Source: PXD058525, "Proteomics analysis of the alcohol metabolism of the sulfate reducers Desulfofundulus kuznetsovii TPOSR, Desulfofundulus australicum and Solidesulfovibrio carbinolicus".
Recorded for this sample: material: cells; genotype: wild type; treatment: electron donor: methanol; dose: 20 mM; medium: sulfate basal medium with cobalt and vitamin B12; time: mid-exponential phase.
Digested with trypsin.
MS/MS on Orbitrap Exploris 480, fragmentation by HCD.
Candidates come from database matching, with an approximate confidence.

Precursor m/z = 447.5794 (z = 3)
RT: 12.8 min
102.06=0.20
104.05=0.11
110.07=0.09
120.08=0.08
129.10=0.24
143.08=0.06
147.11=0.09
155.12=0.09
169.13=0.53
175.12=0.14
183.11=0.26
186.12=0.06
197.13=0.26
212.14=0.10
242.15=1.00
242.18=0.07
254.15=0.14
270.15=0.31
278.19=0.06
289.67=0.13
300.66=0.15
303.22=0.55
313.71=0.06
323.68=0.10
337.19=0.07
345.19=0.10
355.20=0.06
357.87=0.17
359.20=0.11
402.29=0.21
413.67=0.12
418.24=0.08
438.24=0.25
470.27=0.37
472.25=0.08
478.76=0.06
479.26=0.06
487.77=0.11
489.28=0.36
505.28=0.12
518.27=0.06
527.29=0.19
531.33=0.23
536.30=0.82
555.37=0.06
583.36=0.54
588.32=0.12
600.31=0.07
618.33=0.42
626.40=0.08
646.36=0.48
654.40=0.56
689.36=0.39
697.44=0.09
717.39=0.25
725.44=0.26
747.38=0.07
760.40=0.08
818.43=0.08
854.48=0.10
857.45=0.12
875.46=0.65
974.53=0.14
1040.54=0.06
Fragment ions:
  242.15 a3
  536.30 y10 2+
  875.46 y8
  303.22 y2
  169.13 VP-CO internal
  646.36 y5
  270.15 b3
  197.13 VP internal
  183.11 T[Dehydrated]V internal
  438.24 y8 2+
  717.39 y6
  129.10 y1-H2O
  531.33 y4
  402.29 y3
  102.06 imm. E
  527.29 y10-H2O 2+
  357.87 y10 3+
  974.53 y9
  254.15 PVG internal
  857.45 y8-H2O
  505.28 b6-H2O
  359.20 y6 2+
  487.77 y9 2+
  323.68 y5 2+
  155.12 T[Dehydrated]V-CO internal
  147.11 y1
  818.43 y7
  479.26 y9-NH3 2+
  478.76 y9-H2O 2+
  355.20 PVGT internal
  143.08 a2
Proposed peptide: ST[Dehydrated]VPVGTADEVRK (weak, 55%); alternatively S[Dehydrated]TVPVGTADEVRK (very weak, 35%)
Too few site-determining ions to place the modification firmly.
Precursor neutral mass: 1339.716 Da